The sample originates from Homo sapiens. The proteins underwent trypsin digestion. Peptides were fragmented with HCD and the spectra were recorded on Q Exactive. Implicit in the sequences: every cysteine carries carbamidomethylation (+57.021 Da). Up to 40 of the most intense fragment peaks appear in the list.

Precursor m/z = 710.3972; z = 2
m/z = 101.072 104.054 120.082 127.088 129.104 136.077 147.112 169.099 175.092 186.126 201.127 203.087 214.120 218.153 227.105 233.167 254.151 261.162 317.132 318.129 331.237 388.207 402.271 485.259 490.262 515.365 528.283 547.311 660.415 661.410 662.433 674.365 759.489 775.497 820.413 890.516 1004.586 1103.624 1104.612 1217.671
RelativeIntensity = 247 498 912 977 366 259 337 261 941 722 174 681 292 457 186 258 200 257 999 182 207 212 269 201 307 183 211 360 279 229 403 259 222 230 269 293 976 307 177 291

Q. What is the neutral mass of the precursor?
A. That works out to 1418.780 Da: (m/z − 1.00728) × 2.

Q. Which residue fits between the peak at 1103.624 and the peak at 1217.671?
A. Between the peaks lies a gap of 114.047, matching asparagine (N), for which the residue mass is 114.043.

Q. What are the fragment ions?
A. 104.054 is imm(M) | 120.082 is imm(F) | 129.104 is y1-H2O | 147.112 is y1 | 175.092 is a2 | 186.126 is int(NV-CO) | 201.127 is y2-NH3 | 203.087 is b2 | 214.120 is int(NV) | 218.153 is y2 | 233.167 is int(LF-CO) | 261.162 is int(LF) | 317.132 is b3 | 331.237 is y3 | 402.271 is y4 | 515.365 is y5 | 662.433 is y6 | 775.497 is y7 | 1004.586 is y9 | 1103.624 is y10 | 1217.671 is y11

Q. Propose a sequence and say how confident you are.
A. AMNVNDLFLAIAK (confident)

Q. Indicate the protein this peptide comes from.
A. Ras-related protein Rab-5B (RAB5B, P61020), residues 167 to 179.

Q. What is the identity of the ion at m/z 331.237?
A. The peak at m/z 331.237 comes from y3, that is, the last 3 residues (IAK), charge 1+.

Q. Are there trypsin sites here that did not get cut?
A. No, none.

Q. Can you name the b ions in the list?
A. b2 and b3.